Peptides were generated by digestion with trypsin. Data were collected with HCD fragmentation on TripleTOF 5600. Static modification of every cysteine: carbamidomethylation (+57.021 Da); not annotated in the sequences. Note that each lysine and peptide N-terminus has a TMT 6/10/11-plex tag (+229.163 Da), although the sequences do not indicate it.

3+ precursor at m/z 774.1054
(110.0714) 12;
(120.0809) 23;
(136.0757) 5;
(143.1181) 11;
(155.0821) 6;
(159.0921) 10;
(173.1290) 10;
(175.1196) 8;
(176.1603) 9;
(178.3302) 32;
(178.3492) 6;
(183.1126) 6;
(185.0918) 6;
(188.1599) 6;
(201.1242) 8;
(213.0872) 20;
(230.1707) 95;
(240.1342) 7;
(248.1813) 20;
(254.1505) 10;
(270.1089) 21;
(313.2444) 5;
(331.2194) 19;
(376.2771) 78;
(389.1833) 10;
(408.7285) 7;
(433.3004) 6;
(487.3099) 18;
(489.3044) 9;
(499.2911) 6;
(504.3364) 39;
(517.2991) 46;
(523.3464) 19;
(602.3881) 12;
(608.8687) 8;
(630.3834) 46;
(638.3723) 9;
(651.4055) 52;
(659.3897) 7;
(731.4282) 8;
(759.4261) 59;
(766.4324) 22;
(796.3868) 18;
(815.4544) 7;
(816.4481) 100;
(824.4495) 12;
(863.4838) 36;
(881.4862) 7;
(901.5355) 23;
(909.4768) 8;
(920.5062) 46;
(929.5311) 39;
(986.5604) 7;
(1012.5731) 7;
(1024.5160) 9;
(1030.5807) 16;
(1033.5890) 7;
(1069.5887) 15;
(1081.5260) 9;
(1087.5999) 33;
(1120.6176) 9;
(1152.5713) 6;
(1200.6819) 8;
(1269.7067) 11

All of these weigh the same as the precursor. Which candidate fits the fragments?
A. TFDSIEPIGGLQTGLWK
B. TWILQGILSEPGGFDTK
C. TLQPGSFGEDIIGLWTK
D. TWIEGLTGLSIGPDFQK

It's D: TWIEGLTGLSIGPDFQK. b and y ions matched to peaks: 3 for A, 4 for B, 2 for C and 17 for D.

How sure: 0.99
Annotation:
- 816.4481: b(5)
- 230.1707: cleaved tag
- 376.2771: y(1)
- 759.4261: b(4)
- 651.4055: y(3)
- 920.5062: y(6)
- 517.2991: b(2)
- 630.3834: b(3)
- 929.5311: b(6)
- 504.3364: y(2)
- 863.4838: y(5)
- 1087.5999: b(8)
- 120.0809: F immonium
- 901.5355: a(6)
- 766.4324: y(4)
- 270.1089: internal-GPD
- 213.0872: internal-PD
- 331.2194: b(1)
- 487.3099: y(2)-NH3
- 1030.5807: b(7)
- 1069.5887: b(8)-H2O
- 602.3881: a(3)
- 1269.7067: b(10)-H2O
- 159.0921: W immonium
- 173.1290: internal-LS-CO
- 1120.6176: y(8)
- 489.3044: a(2)
- 731.4282: a(4)
- 1200.6819: b(9)
- 201.1242: internal-LS
- 1033.5890: y(7)
- 1012.5731: b(7)-H2O
- 155.0821: internal-GP
- 185.0918: internal-PD-CO
- 183.1126: internal-LS-H2O
- 499.2911: b(2)-H2O